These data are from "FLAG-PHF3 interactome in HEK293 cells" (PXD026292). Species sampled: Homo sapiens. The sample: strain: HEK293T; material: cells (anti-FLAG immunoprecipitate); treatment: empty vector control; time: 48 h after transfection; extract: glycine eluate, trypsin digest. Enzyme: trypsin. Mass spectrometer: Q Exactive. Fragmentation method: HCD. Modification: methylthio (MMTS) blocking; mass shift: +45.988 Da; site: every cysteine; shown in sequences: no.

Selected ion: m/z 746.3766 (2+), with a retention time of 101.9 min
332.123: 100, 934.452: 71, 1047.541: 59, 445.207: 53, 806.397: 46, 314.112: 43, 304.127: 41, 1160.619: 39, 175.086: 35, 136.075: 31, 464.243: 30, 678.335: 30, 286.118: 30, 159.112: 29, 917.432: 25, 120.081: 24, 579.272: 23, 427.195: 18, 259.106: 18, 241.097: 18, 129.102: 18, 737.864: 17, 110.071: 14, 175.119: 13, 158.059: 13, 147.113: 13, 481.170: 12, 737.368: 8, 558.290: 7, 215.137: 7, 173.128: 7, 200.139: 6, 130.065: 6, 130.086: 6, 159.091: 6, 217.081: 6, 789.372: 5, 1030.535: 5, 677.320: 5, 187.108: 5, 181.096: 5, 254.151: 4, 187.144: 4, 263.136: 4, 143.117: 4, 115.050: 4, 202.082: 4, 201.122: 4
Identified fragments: {"159.091": "W immonium", "175.086": "a1+", "175.119": "y1+", "217.081": "int. DT", "304.127": "a2+", "314.112": "b2-H2O+", "332.123": "b2+", "427.195": "b3-H2O+", "445.207": "b3+", "464.243": "y4+", "558.290": "b4+", "579.272": "y5+", "678.335": "y6+", "737.368": "prec-H2O++", "737.864": "prec-NH3++", "789.372": "y7-NH3+", "806.397": "y7+", "917.432": "y8-NH3+", "934.452": "y8+", "1047.541": "y9+", "1160.619": "y10+"}
Top candidate: W[+15.9949]ELLQQVDTSTR
Confidence in the match: leaning
Neutral mass: 1490.739 Da